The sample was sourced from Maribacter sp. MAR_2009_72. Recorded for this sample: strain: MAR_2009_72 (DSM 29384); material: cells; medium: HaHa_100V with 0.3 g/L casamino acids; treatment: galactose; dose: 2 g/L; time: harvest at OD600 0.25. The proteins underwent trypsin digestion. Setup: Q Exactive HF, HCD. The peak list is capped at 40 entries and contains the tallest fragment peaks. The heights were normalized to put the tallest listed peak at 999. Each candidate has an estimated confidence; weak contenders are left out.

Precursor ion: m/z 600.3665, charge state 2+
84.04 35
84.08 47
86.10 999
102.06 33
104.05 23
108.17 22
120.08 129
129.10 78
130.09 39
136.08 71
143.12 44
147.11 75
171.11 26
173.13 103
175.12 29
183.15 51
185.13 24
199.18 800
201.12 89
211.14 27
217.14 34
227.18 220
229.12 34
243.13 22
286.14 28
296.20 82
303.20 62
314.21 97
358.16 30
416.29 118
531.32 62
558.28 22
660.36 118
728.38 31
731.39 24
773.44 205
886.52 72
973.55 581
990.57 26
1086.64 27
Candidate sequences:
1) LISLLEDLGVK, 99%
Monoisotopic mass: 1198.7173 Da
Backbone bonds with an ion: 9 of 10
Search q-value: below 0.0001
Source protein: UDP-N-acetylglucosamine 1-carboxyvinyltransferase (murA, A0A223VBE0)
What each peak is: E-H2O immonium = 84.04, K-NH3 immonium = 84.08, L/I immonium = 86.10, E immonium = 102.06, y(1)-H2O = 129.10, y(1)-NH3 = 130.09, int. LG-CO = 143.12, y(1) = 147.11, int. LG = 171.11, int. IS-CO = 173.13, a(2) = 199.18, int. IS = 201.12, b(2) = 227.18, int. DL = 229.12, int. LE = 243.13, int. DLG = 286.14, b(3)-H2O = 296.20, y(3) = 303.20, b(3) = 314.21, int. LED = 358.16, y(4) = 416.29, y(5) = 531.32, y(6) = 660.36, y(7) = 773.44, y(8) = 886.52, y(9) = 973.55, y(10) = 1086.64